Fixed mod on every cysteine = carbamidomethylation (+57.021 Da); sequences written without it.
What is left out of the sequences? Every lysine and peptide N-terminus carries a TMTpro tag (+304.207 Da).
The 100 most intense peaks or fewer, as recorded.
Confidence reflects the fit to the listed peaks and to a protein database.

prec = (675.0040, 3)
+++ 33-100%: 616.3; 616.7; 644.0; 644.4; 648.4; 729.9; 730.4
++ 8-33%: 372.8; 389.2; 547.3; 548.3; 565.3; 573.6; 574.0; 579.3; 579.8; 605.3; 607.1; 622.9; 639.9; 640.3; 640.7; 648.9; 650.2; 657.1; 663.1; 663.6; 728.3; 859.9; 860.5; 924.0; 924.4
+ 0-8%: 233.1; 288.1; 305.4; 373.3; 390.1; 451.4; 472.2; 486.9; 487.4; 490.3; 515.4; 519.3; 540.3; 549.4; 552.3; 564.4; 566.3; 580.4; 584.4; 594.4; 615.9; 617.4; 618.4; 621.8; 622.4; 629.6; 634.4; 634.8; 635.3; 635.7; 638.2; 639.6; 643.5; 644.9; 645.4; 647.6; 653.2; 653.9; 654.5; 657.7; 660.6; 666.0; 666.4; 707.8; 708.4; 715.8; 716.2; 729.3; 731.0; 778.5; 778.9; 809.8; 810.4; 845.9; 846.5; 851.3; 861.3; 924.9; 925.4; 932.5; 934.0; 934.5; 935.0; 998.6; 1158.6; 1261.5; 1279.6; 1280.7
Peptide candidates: {"ARPDWVEHYPYQTG": "99%"}
Modified residues: only the fixed ones; Formula: C87[13C]7H132N22[15N]2O26; Monoisotopic mass: 2021.9920 Da; Mass error: -0.9 ppm; Cleavages seen: 8 of 13; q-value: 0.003; From protein: Putative secreted protease (KY5_3060c, A0A291Q939); Residues: 662-675; Organism: Streptomyces formicae; Specificity: one end was not made by the enzyme; Order not fixed by the main ion series: A1-D4, W5-E7
Peaks accounted for: 565.3 (y5), 728.3 (y6 +Y), 1279.6 (y10), 640.3 (y10^2+), 372.8 (b4^2+), 1158.6 (b7 +WVE), 579.8 (b7^2+), 648.4 (b8^2+ +H), 729.9 (b9^2+ +Y), 778.5 (b10^2+ +P), 859.9 (b11^2+ +Y), 574.0 (b11^3+), 924.0 (b12^2+ +Q), 616.7 (b12^3+), 650.2 (b13^3+ +T), 547.3 (y9^2+ or y5-H2O), 566.3 (y5 iso1), 729.3 (y6 iso1), 1280.7 (y10 iso1)

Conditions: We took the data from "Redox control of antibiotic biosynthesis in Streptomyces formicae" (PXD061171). The sample was prepared from Streptomyces formicae. Recorded for this sample: material: whole-cell biomass; medium: SFM agar; time: 5 days growth. The digestion used trypsin. These are CID spectra acquired on Orbitrap Eclipse. Fragment tolerance: 0.5 m/z.